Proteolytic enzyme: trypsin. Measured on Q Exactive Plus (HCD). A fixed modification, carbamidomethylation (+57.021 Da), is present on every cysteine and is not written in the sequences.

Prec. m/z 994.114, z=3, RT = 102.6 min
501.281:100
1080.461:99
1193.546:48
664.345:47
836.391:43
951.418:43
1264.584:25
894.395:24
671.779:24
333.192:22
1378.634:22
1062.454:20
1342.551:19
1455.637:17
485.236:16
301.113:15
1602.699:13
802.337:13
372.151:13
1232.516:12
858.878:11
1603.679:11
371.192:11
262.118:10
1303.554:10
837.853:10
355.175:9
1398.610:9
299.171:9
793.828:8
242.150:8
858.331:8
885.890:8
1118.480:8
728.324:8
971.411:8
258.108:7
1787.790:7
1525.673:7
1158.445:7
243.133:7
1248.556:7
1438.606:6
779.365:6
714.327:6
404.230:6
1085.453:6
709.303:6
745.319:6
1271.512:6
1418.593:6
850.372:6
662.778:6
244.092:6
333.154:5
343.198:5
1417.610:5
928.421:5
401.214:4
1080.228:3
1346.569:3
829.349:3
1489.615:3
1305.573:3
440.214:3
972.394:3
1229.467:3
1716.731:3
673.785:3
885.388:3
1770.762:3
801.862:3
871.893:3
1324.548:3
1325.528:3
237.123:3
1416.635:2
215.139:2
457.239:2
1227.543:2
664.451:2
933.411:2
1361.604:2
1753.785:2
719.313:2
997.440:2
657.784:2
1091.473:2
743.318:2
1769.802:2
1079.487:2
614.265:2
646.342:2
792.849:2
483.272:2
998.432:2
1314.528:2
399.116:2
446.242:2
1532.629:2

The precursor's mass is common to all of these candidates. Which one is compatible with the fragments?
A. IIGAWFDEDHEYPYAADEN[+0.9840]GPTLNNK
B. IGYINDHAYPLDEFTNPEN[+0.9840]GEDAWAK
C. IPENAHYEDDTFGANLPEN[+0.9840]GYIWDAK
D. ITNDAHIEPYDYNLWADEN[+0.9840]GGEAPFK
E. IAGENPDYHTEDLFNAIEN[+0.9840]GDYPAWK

E
Number of matched b and y ions: 3 for A, 2 for B, 7 for C, 2 for D and 33 for E.

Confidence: 0.99
What each peak is:
mz,ion
215.139,int. IE-CO
242.150,b3
243.133,int. IE
244.092,int. EN
258.108,int. AGE
262.118,int. FN
299.171,int. NAI
301.113,int. GEN
333.154,int. FNA
333.192,y2
343.198,a4
355.175,int. PAW
371.192,b4
372.151,int. AGEN
404.230,y3
446.242,int. LFNA
457.239,a5
483.272,y4-H2O
485.236,b5
501.281,y4
614.265,b11++
662.778,b12-H2O++
664.345,y5
671.779,b12++
719.313,b13-H2O++
728.324,b13++
779.365,y6
792.849,b14-H2O++
801.862,b14++
836.391,y7
850.372,b15-NH3++
858.878,b15++
885.388,b16-H2O++
885.890,b16-NH3++
894.395,b16++
933.411,y8-H2O
951.418,y8
997.440,b9
1062.454,y9-H2O
1080.461,y9
1193.546,y10
1227.543,b11
1248.556,y21++
1264.584,y11
1305.573,y22++
1324.548,b12-H2O
1325.528,b12-NH3
1342.551,b12
1361.604,y12-NH3
1378.634,y12
1398.610,y24++
1417.610,b25++
1438.606,b13-NH3
1455.637,b13
1525.673,y13
1602.699,b14
1716.731,b15
1753.785,y15
1770.762,b16-NH3
1787.790,b16